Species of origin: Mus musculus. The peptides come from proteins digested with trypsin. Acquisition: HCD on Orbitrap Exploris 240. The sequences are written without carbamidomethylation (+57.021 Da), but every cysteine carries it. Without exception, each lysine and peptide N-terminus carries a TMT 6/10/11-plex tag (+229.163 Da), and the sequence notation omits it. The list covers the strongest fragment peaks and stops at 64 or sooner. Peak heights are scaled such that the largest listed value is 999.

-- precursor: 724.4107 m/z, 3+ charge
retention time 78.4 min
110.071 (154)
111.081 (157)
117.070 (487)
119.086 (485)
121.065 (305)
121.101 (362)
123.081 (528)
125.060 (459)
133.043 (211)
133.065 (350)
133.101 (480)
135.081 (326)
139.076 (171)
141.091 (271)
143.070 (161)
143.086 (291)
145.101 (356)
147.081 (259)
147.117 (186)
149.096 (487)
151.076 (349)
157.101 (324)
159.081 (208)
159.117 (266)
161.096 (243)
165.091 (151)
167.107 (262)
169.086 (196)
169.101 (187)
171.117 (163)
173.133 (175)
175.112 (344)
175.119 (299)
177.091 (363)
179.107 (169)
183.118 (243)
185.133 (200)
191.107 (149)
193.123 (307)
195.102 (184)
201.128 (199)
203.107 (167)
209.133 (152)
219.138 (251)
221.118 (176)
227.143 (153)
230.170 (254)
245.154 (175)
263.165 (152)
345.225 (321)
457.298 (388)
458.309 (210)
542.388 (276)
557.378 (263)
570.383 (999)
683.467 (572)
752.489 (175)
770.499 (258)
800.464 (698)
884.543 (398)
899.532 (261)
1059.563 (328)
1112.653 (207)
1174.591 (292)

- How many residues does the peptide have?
  Residues: 17.

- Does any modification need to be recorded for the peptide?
  Nope.

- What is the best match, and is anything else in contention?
  LNIISNLDCVNEVIGIR
P(correct): 0.99
Alternative assignments: -

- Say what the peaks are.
  133.043 → imm. C(cam)
175.119 → y1
230.170 → whole tag
345.225 → y3
457.298 → b2
458.309 → y4
542.388 → a3
557.378 → y5
570.383 → b3
683.467 → b4
752.489 → b5-H2O
770.499 → b5
800.464 → y7
884.543 → b6
899.532 → y8
1059.563 → y9
1112.653 → b8
1174.591 → y10

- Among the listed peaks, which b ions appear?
  b2, b3, b4, b5, b6 and b8.

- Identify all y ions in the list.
  y1, y3, y4, y5, y7, y8, y9 and y10.

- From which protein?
  Serine/threonine-protein phosphatase 2A 65 kDa regulatory subunit A alpha isoform (Ppp2r1a, Q76MZ3), residues 382 to 398; number of other genes with the same peptide: 1.